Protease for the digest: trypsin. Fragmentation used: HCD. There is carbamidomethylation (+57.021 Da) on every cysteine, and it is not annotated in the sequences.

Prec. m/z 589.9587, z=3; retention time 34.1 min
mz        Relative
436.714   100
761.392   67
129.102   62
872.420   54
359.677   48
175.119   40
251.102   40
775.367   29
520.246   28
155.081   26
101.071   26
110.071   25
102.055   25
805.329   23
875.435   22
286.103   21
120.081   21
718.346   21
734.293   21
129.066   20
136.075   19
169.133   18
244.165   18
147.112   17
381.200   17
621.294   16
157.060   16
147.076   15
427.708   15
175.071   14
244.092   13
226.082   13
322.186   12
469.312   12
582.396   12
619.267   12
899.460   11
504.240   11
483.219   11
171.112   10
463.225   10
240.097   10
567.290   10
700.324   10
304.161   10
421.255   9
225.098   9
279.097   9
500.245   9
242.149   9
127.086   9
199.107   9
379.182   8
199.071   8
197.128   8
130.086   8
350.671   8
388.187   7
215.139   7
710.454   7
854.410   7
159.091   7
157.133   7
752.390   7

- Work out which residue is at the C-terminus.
  Arginine, i.e. R.

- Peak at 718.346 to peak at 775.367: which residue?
  Observed 57.021, residue mass 57.021, matched to glycine (G).

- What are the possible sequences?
  GAASNVAEPVPGPTGGSSGR (confidence 99%)

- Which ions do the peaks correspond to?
  a2 101.071, Imm-E 102.055, b2 129.066, y1 175.119, y8-H2O^2 350.671, y8^2 359.677, y9-H2O^2 379.182, y9^2 388.187, y10-H2O^2 427.708, y10^2 436.714, y5 463.225, b6-NH3 483.219, b6 500.245, y6 520.246, y7 621.294, b8 700.324, y8 718.346, y9 775.367, y10-H2O 854.410, y10 872.420

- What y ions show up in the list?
  y1, y5, y6, y7, y8, y9 and y10.